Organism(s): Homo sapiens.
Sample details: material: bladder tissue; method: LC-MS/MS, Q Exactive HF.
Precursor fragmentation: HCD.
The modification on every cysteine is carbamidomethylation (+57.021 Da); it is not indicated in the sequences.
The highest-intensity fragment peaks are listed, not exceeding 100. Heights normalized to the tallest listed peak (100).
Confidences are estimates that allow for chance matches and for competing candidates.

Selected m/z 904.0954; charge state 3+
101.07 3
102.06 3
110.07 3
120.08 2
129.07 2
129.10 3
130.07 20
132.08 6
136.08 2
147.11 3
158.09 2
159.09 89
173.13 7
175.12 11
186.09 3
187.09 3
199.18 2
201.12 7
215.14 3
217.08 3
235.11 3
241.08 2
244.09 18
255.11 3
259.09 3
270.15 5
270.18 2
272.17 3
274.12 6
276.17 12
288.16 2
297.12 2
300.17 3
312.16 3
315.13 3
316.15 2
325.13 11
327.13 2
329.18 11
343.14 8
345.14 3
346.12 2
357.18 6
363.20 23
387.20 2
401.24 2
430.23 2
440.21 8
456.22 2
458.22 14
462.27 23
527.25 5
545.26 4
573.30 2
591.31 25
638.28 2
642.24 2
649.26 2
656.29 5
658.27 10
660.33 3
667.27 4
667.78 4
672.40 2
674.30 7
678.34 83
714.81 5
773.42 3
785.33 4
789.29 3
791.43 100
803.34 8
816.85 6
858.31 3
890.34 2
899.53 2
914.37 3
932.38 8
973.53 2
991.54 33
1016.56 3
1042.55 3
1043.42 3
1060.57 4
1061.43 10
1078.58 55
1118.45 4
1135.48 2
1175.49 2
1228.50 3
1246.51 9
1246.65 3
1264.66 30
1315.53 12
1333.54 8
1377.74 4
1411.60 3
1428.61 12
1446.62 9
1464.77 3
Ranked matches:
- AGDLTSEEEEGQSLWSSILSEVSTR | very high, 99%
Elemental formula: C113H180N30O47
Bonds covered: 22 of 24
Neutral mass: 2709.264 Da
Residues the ladder does not order: A1-G2, S17-I18
Fragment assignments:
y1: 175.12
y2: 276.17
y3: 363.20
y4: 462.27
y5: 591.31
y6: 678.34
y7: 791.43
y9: 991.54
y10: 1078.58
y11: 1264.66
y12: 1377.74
y13: 1464.77
b2: 129.07
b3: 244.09
b4: 357.18
b5: 458.22
b6: 545.26
b7: 674.30
b8: 803.34
b9: 932.38
b10: 1061.43
b11: 1118.45
b12: 1246.51
b13: 1333.54
b14: 1446.62
y1-NH3: 158.09
y5-H2O: 573.30
y6-H2O: 660.33
y7-H2O: 773.42
y9-H2O: 973.53
y10-H2O: 1060.57
y11-H2O: 1246.65
b5-H2O: 440.21
b6-H2O: 527.25
b7-H2O: 656.29
b8-H2O: 785.33
b9-H2O: 914.37
b10-H2O: 1043.42
b12-H2O: 1228.50
b13-H2O: 1315.53
b14-H2O: 1428.61
a2: 101.07
a4: 329.18
a5: 430.23
internal-SL-CO: 173.13
internal-GQ: 186.09
internal-SL: 201.12
internal-LT: 215.14
internal-SE: 217.08
internal-EE-H2O: 241.08
internal-EE: 259.09
internal-SSI-H2O: 270.15
internal-WS: 274.12
internal-SSI: 288.16
internal-EGQ-H2O: 297.12
internal-LW: 300.17
internal-EGQ: 315.13
internal-SEV: 316.15
internal-SEE: 346.12
internal-SLW: 387.20
internal-SSIL: 401.24
imm(E): 102.06
imm(W): 159.09